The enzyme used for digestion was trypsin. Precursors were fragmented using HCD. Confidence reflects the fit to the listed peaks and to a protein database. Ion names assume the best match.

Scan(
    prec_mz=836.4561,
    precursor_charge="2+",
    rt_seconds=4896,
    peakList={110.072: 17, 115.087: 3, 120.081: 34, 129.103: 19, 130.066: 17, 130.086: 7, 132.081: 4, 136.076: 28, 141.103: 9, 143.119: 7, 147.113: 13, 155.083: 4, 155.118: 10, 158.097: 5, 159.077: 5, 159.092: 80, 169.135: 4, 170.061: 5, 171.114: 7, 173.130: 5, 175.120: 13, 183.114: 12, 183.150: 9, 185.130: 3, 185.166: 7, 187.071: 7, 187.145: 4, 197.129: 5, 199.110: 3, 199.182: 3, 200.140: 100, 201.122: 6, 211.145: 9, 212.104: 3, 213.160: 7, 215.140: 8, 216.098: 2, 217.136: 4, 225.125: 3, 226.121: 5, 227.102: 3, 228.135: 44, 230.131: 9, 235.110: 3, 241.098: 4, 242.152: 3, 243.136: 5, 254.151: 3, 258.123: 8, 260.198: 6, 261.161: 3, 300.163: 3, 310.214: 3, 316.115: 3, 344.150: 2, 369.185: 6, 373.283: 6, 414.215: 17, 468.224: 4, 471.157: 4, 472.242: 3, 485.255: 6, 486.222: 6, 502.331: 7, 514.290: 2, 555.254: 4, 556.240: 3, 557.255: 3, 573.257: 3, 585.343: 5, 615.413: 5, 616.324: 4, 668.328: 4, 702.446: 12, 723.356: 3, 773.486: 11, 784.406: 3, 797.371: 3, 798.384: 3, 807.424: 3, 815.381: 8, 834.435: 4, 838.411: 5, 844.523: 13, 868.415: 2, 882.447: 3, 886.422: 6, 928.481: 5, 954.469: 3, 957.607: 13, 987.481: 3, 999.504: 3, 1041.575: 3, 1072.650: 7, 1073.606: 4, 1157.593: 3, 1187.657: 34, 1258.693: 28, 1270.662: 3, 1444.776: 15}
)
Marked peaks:
147.113  y_1
260.198  y_2
373.283  y_3
502.331  y_4
615.413  y_5
702.446  y_6
773.486  y_7
844.523  y_8
957.607  y_9
1187.657  y_11
1258.693  y_12
1444.776  y_13
228.135  b_2
414.215  b_3
485.255  b_4
129.103  y_1-H2O
130.086  y_1-NH3
468.224  b_4-NH3
200.140  a_2
159.077  AS internal
173.130  SL-CO internal
183.114  SL-H2O internal
185.130  LA internal
187.071  AN[Deamidated] internal
201.122  SL internal
215.140  LE-CO internal
225.125  LE-H2O internal
230.131  WA-CO internal
243.136  LE internal
258.123  WA internal
159.092  imm. W
Proposed peptide: NIWAN[Deamidated]DLAASLELLK (prob. 85%)
Molecular formula: C76H122N18O24
Precursor error: +5.8 ppm
Measured neutral mass: 1670.898 Da
Order not shown by the fragments: N1-I2, N5-D6